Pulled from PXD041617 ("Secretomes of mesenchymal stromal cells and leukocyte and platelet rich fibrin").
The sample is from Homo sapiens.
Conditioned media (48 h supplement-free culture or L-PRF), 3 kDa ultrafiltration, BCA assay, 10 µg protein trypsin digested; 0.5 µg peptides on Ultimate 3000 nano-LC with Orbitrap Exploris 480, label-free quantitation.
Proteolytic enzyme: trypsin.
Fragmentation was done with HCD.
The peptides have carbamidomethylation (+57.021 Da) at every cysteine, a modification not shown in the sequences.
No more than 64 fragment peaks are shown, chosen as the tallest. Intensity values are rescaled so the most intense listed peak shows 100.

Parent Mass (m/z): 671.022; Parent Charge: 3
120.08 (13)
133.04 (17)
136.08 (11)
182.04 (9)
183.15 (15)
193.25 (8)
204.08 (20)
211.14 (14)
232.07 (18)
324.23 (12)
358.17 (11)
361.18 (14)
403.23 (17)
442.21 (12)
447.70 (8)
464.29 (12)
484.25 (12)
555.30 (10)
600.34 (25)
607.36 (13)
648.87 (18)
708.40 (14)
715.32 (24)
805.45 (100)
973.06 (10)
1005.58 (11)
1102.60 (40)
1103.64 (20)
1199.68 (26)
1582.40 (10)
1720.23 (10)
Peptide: CAPIICPPPSIPTFATLR
Assignment confidence: 99%
Intensity explained: 68%
Bond coverage: 9 of 17
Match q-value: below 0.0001
Source protein: Beta-2-glycoprotein 1 (APOH, P02749)
Residues: 137-154
Organism: Homo sapiens
Assigned peaks:
* 607.36 = y5
* 708.40 = y6
* 805.45 = y7
* 403.23 = y7++
* 1005.58 = y9
* 1199.68 = y11
* 600.34 = y11++
* 648.87 = y12++
* 232.07 = b2
* 442.21 = b4
* 555.30 = b5
* 715.32 = b6
* 133.04 = a1
* 204.08 = a2
* 183.15 = internal PI-CO
* 211.14 = internal PI
* 324.23 = internal PII
* 120.08 = immonium F